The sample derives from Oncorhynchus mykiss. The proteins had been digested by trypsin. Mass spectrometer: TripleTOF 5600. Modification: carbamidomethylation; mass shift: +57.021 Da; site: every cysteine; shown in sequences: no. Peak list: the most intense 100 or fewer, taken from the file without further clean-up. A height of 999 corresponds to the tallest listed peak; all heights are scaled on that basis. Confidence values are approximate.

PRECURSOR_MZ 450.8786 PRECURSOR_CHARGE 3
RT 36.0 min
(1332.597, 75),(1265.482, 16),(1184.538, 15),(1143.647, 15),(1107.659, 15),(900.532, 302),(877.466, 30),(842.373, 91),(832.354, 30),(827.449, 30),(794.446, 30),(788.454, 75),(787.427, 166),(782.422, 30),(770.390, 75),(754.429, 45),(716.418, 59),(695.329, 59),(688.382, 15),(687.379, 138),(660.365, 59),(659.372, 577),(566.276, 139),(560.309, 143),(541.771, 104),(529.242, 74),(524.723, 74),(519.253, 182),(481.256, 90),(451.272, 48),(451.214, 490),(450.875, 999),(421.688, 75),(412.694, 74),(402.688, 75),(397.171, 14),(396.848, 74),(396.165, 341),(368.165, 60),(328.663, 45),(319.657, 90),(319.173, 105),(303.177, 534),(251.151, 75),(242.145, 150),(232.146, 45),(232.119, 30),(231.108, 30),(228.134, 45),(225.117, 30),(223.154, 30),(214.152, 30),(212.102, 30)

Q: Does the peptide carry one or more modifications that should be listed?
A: Yes; cyclisation to pyroglutamate on the N-terminus.

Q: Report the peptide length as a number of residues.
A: Residue count: 11.

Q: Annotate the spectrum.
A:
231.108,a2
303.177,y2
319.657,y5-H2O++
328.663,y5++
368.165,a3
396.165,b3
397.171,b3 isotope
412.694,y7-H2O++
421.688,y7++
450.875,precursor+++
451.214,precursor+++ isotope
519.253,y4
524.723,b9++
566.276,b5
842.373,y7

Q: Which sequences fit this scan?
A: [-17.0265]-QFHLGEHTDQR
Probability correct: 0.99

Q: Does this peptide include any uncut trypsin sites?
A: No missed cleavages.

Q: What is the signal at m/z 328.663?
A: m/z 328.663 is due to y5++, that is, the last 5 residues (HTDQR), charge 2+.

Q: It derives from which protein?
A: Collagen type VI alpha 6 chain (A0A8C7V3V1), residues 64 to 74; number of other genes with the same peptide: 1.